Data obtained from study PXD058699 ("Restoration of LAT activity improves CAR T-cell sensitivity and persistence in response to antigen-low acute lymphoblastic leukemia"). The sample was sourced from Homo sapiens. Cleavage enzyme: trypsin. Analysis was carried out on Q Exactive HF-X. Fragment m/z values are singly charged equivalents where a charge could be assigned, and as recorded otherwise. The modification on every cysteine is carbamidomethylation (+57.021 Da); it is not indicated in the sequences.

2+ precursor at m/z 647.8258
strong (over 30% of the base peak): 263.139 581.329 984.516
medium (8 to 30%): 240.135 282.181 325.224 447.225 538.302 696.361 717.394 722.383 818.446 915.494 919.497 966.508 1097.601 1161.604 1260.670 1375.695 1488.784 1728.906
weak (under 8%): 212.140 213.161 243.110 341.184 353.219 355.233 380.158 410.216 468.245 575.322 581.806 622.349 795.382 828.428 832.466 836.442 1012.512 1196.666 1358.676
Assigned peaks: [(263.139, "y2"), (447.225, "y4"), (575.322, "y5"), (717.394, "y7"), (818.446, "y8"), (915.494, "y9"), (213.161, "b2"), (380.158, "b3"), (984.516, "y10-H3PO4"), (1097.601, "y11-H3PO4"), (282.181, "b3-H3PO4"), (341.184, "int PTAA")]
Matches:
  VLS(ph)PTAAKPSPF - secure
Precursor error: +0.0 ppm; Share of listed intensity explained: 43%; Bonds covered: 7 of 11; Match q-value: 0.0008; Protein match: Serine/threonine-protein phosphatase 1 regulatory subunit 10 (PPP1R10, Q96QC0); Protein's organism: Homo sapiens; Measured neutral mass: 1293.637 Da; Cleavage: one end was not made by the enzyme